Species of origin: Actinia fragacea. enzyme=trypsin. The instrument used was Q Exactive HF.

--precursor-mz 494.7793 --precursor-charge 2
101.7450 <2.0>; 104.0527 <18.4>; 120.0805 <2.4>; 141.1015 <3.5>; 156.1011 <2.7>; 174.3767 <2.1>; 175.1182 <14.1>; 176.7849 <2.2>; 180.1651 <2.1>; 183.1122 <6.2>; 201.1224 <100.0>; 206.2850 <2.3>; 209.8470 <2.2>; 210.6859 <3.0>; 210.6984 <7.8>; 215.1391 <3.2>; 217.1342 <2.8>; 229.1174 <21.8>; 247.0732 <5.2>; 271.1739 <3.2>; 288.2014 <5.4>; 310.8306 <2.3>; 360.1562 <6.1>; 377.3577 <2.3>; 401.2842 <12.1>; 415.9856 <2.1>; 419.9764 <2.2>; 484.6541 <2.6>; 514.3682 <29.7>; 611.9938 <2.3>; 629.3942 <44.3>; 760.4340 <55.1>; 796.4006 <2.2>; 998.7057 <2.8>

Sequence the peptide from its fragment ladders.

The precursor's neutral mass is 987.544 Da, given m/z 494.7793 and charge 2+.

y ions: C-terminus first, starting mass water plus a proton (19.018):
y1 175.1182: +156.1004 = R
y2 288.2014: +113.0832 = L/I
y3 401.2842: +113.0828 = L/I
y4 514.3682: +113.0840 = L/I
y5 629.3942: +115.0260 = D
y6 760.4340: +131.0398 = M
From the end of the y ladder to the whole peptide (MH+): 228.12 = maybe D + L/I, or E + V; order not shown

b ladder (N-terminus first), start = proton (1.007):
b2 229.1174: +228.1101 = maybe D + L/I, or E + V, or M + P; order not shown
b3 360.1562: +131.0388 = M

Result: {228.1101}MDLLLR, incomplete where a mass is shown. Leu and Ile weigh the same, so both are written L.

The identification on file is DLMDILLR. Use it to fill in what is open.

The gap of 228.1101 is DL, calculated 228.111.
Peptide mass: 987.542 Da (calculated).

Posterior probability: 0.99
Identified fragments: {"175.1182": "y1", "288.2014": "y2", "401.2842": "y3", "514.3682": "y4", "629.3942": "y5", "760.4340": "y6", "229.1174": "b2", "360.1562": "b3", "271.1739": "y2-NH3", "201.1224": "a2", "247.0732": "int MD", "104.0527": "immonium M"}